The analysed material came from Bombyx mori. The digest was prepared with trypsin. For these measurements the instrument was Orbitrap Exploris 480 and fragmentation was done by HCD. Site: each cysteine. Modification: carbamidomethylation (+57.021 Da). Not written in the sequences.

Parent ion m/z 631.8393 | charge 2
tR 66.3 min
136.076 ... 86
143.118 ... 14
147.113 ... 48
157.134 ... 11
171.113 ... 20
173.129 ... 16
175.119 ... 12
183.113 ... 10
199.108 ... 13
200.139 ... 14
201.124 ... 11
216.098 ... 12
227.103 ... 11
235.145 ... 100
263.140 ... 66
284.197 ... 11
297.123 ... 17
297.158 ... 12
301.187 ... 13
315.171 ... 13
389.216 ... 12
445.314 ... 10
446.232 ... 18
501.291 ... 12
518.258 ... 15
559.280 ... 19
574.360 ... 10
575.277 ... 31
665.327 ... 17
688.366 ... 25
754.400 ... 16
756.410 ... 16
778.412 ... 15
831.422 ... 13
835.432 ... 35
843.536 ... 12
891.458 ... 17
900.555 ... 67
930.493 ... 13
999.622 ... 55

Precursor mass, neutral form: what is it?
M = (m/z − 1.00728) × 2 = 1261.664 Da.

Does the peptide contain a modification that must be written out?
No, none.

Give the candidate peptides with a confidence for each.
VTNLFIGENQK
Chance of being right: 99%
Other possibilities: none close

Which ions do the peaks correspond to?
mz,ion
147.113,y1
835.432,y7
575.277,y5
688.366,y6
173.129,a2
518.258,y4
297.158,b3-H2O
389.216,y3
201.124,b2
183.113,b2-H2O